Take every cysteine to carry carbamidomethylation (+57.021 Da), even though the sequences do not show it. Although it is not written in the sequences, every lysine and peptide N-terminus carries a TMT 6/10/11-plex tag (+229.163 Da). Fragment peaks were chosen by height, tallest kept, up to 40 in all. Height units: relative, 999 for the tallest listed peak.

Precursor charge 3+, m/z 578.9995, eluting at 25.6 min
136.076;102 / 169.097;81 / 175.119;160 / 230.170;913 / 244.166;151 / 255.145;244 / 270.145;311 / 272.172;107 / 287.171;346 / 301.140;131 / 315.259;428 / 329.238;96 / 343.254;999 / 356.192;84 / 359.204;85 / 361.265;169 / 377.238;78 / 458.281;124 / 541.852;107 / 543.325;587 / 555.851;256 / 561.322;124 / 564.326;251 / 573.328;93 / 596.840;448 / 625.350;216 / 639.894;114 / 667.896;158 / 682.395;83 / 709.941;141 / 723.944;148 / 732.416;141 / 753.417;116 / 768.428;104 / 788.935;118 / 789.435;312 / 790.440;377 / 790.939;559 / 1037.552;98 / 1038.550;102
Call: FQNKTN(+0.98)GITPR (confidence 95%)
Formula: C71[13C]8H129N19[15N]2O22
Bond coverage: 5 of 10
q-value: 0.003
Source protein: Glycogen phosphorylase, muscle form (PYGM, P00489)
Protein positions: 480-490
Measured neutral mass: 1733.977 Da
Ion assignments:
  175.12 y1
  272.17 y2
  543.33 y5
  377.24 b1
  596.84 b6 2+
  625.35 b7 2+
  732.42 b9 2+
  255.15 y2-NH3
  356.19 y3-NH3
  573.33 prec-NH3 3+
  230.17 cleaved tag

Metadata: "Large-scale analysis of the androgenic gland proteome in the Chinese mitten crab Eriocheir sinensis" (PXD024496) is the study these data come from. The sample was sourced from Eriocheir sinensis. The protease here was trypsin. The instrument was Q Exactive HF, and the fragmentation method was HCD.